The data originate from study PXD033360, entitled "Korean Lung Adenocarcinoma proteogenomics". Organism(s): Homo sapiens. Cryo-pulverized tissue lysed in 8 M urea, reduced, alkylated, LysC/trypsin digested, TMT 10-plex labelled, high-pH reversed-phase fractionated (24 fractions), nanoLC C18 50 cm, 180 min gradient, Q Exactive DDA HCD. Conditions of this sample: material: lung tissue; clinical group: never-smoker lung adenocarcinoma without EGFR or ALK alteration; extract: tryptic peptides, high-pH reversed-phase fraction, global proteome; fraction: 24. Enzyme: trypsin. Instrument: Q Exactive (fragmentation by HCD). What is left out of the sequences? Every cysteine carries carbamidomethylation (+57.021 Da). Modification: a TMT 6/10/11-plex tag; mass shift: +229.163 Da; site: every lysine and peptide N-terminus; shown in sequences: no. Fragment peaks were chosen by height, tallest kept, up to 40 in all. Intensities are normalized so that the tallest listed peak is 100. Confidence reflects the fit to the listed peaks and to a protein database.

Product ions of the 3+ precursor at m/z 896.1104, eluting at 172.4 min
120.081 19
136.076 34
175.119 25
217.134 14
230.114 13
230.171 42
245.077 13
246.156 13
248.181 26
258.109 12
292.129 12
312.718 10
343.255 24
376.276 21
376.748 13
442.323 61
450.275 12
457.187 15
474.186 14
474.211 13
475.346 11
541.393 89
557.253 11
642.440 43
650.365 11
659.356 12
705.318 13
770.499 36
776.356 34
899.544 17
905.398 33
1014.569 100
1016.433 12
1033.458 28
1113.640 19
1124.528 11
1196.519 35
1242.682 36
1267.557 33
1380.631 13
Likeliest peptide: LVVTQEDVELAYQEAM[+15.9949]MNMAR 55% / LVVTQEDVELAYQEAMM[+15.9949]NMAR 35% / LVVTQEDVELAYQEAMMNM[+15.9949]AR 5%
Ions assigned (first sequence):
1014.57,b7+
541.39,b3+
442.32,b2+
642.44,b4+
230.17,whole tag
770.50,b5+
1242.68,b9+
1196.52,y10-CH4SO+
136.08,imm Y
776.36,y7-CH4SO+
1267.56,y11-CH4SO+
905.40,y8-CH4SO+
1033.46,y9-CH4SO+
175.12,y1+
343.26,b1+
1113.64,b8+
899.54,b6+
474.19,internal-TQED
705.32,y6-CH4SO+
474.21,y4-NH3+
230.11,internal-TQ
246.16,y2+
245.08,internal-ED
292.13,internal-YQ
258.11,internal-QE